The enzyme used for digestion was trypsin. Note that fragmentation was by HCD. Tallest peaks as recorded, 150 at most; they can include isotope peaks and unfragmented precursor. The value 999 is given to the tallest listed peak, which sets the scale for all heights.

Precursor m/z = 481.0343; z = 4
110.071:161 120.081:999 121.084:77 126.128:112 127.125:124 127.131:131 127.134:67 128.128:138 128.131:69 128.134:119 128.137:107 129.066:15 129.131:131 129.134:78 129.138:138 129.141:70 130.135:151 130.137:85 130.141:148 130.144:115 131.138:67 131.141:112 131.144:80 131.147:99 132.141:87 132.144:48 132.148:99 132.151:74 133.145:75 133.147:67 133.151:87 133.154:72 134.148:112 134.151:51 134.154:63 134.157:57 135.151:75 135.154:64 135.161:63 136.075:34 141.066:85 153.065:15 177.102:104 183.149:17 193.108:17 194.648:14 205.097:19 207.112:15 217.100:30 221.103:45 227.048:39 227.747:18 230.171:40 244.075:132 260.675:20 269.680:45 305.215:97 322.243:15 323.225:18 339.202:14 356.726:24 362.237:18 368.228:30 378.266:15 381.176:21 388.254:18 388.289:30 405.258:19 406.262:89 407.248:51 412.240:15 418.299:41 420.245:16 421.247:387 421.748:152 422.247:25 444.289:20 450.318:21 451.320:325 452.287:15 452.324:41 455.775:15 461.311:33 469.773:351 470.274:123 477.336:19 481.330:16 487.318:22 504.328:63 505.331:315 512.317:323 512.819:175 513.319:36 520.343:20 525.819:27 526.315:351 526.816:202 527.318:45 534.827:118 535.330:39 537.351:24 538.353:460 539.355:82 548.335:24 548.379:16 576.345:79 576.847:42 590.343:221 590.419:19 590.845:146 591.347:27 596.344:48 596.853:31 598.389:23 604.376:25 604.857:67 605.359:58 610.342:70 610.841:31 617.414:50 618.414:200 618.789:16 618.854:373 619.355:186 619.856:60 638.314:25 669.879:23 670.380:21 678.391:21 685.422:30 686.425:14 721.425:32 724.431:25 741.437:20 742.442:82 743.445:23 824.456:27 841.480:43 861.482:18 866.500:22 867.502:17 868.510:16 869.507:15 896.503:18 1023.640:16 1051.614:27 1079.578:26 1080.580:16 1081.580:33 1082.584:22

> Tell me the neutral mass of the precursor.
That works out to 1920.108 Da: (m/z − 1.00728) × 4.

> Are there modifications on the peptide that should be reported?
Yes, specifically a TMTpro tag on the N-terminus and a TMTpro tag on K12.

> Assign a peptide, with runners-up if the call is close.
* [TMTpro]-RPPGEPLQGFSK[TMTpro] 99%

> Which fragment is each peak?
y1	451.32
y2	538.35
y2^2+	269.68
y3	685.42
y4	742.44
b1	461.31
b4^2+	356.73
b5	841.48
b5^2+	421.25
b6^2+	469.77
b7	1051.61
b7^2+	526.32
b8^2+	590.34
b9^2+	618.85
y2-H2O	520.34
y2-H2O^2+	260.68
y4-H2O	724.43
y8-H2O^2+	596.34
b5-NH3	824.46
b5-H2O^2+	412.24
b9-NH3^2+	610.34
internal GF-CO	177.10
internal GF	205.10
internal PLQ	339.20
internal PPGE	381.18
Imm-F	120.08
intact tag	305.22
reporter	126.13
reporter	127.13
reporter	127.13
reporter	127.13
reporter	128.13
reporter	128.13
reporter	128.13
reporter	128.14
reporter	129.13
reporter	129.13
reporter	129.14
reporter	129.14
reporter	130.14
reporter	130.14
reporter	130.14
reporter	130.14
reporter	131.14
reporter	131.14
reporter	131.14
reporter	131.15
reporter	132.14
reporter	132.14
reporter	132.15
reporter	132.15
reporter	133.15
reporter	133.15
reporter	133.15
reporter	133.15
reporter	134.15
reporter	134.15
reporter	134.15
reporter	134.16
reporter	135.15
reporter	135.15
reporter	135.16
Imm-F 13C	121.08
b5^2+ 13C	421.75
b5^2+ 13C2	422.25
y1 13C	452.32
b6^2+ 13C	470.27
b7^2+ 13C	526.82
b7^2+ 13C2	527.32
y2 13C	539.36
b8^2+ 13C	590.85
b8^2+ 13C2	591.35
b9-NH3^2+ 13C	610.84
b9^2+ 13C	619.36
b9^2+ 13C2	619.86
y3 13C	686.43
y4 13C	743.45

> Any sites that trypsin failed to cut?
None were missed.

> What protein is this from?
RNA-binding protein MEX3A (MEX3A, A1L020), residues 443 to 454.